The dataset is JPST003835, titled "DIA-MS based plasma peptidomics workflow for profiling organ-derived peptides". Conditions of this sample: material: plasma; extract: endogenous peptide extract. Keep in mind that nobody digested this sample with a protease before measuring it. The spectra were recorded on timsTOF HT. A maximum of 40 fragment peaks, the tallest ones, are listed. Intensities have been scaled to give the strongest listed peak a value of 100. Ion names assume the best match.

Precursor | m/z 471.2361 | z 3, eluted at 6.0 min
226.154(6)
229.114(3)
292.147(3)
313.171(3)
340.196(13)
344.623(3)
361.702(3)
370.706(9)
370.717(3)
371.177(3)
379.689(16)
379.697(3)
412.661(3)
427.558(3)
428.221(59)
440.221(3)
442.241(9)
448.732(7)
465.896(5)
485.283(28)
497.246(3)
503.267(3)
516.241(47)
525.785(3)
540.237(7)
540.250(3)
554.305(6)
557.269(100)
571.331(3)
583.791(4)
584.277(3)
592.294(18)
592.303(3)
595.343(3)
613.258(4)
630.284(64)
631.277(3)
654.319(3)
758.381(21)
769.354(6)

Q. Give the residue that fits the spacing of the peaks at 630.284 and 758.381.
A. It works out to 128.097, which fits lysine (K) (residue mass 128.095).

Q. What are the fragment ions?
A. y4 (516.241), y5 +N (630.284), y6 +K (758.381), y6++ (379.697), y7++ +P (428.221), y10++ +GRD (592.294), b2 +DI (229.114), b4 +GR (442.241), b5 +D (557.269), b6 +P (654.319), b8++ +KN (448.732), y5-NH3 (613.258), y6-NH3++ (371.177), b5-NH3 (540.237), b8-NH3++ (440.221), int. PK (226.154), int. PKN (340.196), int. NPRE (497.246)

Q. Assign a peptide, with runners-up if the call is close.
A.
- DIGRDPKNPRED [99%]

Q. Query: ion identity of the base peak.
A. The ion b5 gives the peak at m/z 557.269; it corresponds to the first 5 residues (DIGRD), charge 1+.

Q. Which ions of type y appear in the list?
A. y4, y5, y6, y7 and y10.